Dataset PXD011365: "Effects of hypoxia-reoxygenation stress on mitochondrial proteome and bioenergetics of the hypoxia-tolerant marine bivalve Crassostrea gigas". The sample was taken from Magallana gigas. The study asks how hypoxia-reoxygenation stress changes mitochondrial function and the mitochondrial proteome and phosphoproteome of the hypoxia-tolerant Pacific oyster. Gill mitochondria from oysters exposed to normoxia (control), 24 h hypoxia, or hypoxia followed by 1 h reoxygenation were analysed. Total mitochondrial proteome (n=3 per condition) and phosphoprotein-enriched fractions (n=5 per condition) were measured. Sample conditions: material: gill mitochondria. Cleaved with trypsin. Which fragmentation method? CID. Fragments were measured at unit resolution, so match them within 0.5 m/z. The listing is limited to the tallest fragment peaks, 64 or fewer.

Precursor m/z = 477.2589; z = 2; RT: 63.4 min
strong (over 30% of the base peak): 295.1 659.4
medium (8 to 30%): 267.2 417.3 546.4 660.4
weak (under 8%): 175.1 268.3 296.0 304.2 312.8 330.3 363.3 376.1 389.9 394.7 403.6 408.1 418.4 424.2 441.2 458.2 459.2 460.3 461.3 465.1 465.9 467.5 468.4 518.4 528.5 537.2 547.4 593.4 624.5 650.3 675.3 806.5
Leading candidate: FFLELER, probability 99%
PTMs: none; Elemental formula: C46H68N10O12; Calculated monoisotopic mass: 952.5018 Da; Intensity explained: 80%; Cleavages seen: 6 of 6; Order taken from the database: none
Peaks accounted for: [(659.4, "y5"), (295.1, "b2"), (267.2, "a2"), (546.4, "y4"), (660.4, "y5 isotope"), (417.3, "y3"), (408.1, "b3"), (304.2, "y2"), (806.5, "y6"), (650.3, "b5"), (547.4, "y4 isotope"), (537.2, "b4"), (175.1, "y1"), (418.4, "y3 isotope")]